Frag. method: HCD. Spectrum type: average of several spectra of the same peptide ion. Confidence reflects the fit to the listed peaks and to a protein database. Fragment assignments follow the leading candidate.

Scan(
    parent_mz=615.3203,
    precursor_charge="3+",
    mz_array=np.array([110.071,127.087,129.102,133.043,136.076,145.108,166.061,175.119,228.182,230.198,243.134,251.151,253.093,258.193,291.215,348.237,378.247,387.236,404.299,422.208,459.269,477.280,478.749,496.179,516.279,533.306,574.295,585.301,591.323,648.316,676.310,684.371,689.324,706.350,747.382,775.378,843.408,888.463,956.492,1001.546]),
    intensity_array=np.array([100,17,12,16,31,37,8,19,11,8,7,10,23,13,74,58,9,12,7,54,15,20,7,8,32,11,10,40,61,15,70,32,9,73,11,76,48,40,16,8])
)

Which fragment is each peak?
imm(H): 110.071
b5+: 775.378
y1+: 291.215
y5+: 706.350
b4+: 676.310
y4+: 591.323
y2+: 348.237
y6++: 422.208
y6+: 843.408
b6+: 888.463
tag ion: 145.108
b3+: 516.279
internal-HD: 253.093
y3+: 477.280
y7+: 956.492
imm(C(cam)): 133.043
y3-H2O+: 459.269
a4+: 648.316
b1+: 258.193
b2+: 387.236
a5+: 747.382
internal-IH: 251.151
y4-NH3+: 574.295
y5-NH3+: 689.324
a1+: 230.198
b7+: 1001.546
internal-HDNE: 496.179
y7++: 478.749

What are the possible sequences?
[+144.1021]-LEEC[+57.0215]VIIHDNEGK[+144.1021] (confidence 99%)

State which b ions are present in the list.
b1, b2, b3, b4, b5, b6 and b7.